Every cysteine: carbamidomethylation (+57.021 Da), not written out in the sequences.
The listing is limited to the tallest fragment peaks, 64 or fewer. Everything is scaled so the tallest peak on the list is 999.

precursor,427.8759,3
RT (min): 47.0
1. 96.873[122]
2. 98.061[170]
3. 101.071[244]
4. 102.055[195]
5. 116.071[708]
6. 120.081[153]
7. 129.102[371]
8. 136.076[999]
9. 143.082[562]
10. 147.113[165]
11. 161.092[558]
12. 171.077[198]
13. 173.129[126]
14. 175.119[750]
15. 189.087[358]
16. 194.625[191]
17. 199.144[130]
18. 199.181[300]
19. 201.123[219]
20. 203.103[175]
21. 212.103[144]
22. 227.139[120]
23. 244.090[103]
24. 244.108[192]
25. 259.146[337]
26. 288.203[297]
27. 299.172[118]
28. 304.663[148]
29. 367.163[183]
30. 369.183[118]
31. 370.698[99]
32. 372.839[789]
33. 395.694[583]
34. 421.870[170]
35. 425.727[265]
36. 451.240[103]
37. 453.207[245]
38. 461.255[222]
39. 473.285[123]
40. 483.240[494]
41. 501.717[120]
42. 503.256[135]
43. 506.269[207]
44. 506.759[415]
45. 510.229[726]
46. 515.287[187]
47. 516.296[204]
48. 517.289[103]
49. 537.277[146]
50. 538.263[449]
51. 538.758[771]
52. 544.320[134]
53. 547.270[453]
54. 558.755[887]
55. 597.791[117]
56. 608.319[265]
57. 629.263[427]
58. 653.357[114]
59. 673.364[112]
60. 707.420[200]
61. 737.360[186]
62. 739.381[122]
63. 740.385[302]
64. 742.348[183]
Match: STQDLEASM(ox)RK (confidence 99%)
Modifications: oxidation on M9
Calculated mass: 1280.6031 Da
Share of listed intensity explained: 33%
Precursor neutral mass: 1280.606 Da
Residues the ladder does not order: S8-R10
Fragment matches: 101.071 imm(Q); 102.055 imm(E); 129.102 y1-H2O; 147.113 y1; 161.092 a2; 171.077 b2-H2O; 189.087 b2; 304.663 y5^2; 369.183 y6^2; 421.870 p-H2O^3; 425.727 y7^2; 451.240 y8-CH4SO^2; 473.285 y4-CH4SO; 483.240 y8^2; 537.277 y4; 538.263 y9-H2O^2; 538.758 y9-NH3^2; 544.320 y5-CH4SO; 547.270 y9^2; 597.791 y10^2; 608.319 y5; 673.364 y6-CH4SO; 737.360 y6

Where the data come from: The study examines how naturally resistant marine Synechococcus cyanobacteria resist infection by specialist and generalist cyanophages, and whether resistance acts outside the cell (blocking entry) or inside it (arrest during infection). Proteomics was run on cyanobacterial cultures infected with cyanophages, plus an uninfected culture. Recorded for this sample: organism: Synechococcus; treatment: cyanophage infection. Digestion was done with trypsin. MS2 spectra: HCD, acquired on Q Exactive.